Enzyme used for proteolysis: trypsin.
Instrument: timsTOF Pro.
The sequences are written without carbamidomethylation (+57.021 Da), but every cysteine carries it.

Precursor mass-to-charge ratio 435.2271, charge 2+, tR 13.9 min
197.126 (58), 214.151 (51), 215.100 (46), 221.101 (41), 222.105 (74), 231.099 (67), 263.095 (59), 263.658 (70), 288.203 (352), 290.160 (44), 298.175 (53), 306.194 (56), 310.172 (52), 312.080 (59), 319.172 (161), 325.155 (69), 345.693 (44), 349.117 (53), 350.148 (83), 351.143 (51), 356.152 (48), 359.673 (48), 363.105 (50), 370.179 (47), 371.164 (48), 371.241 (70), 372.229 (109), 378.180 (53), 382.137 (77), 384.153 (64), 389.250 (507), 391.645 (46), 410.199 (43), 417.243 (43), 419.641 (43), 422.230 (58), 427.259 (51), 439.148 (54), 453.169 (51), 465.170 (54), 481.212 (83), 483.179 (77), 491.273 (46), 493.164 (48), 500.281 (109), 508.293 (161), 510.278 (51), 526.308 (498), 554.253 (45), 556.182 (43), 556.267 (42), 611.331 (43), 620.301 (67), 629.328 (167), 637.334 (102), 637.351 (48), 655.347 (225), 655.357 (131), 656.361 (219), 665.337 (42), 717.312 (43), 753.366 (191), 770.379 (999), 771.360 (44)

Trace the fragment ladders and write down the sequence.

The precursor, m/z 435.2271 with charge state 2+, has neutral mass 868.440 Da.

y ions, from the C-terminus, starting at water plus a proton (19.018):
y2 288.203: +269.185 = possibly L/I + R
y3 389.250: +101.047 = T
y4 526.308: +137.058 = H
y5 655.357: +129.049 = E
y6 770.379: +115.022 = D
What is left from the last y ion to MH+: 99.07 = V

b fragments, read from the N-terminus, starting with one proton (1.007):
b2 215.100: +214.093 = possibly D + V
b4 481.212: +266.112 = possibly E + H
From the last b ion to the whole peptide (MH+, less water): 370.22 = a stretch that the mass alone does not identify

Result: VDEHT(269.185 Da), incomplete where a mass is shown.

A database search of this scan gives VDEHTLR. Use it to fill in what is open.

- LR: calculated 269.185, observed 269.185
The whole peptide comes to 868.440 Da, against 868.440 measured.

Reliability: 95%
Labelled peaks: {"288.203": "y2", "389.250": "y3", "526.308": "y4", "263.658": "y4 2+", "655.357": "y5", "770.379": "y6", "215.100": "b2", "481.212": "b4", "371.241": "y3-H2O", "372.229": "y3-NH3", "508.293": "y4-H2O", "637.334": "y5-H2O", "319.172": "y5-H2O 2+", "382.137": "int(DEH)"}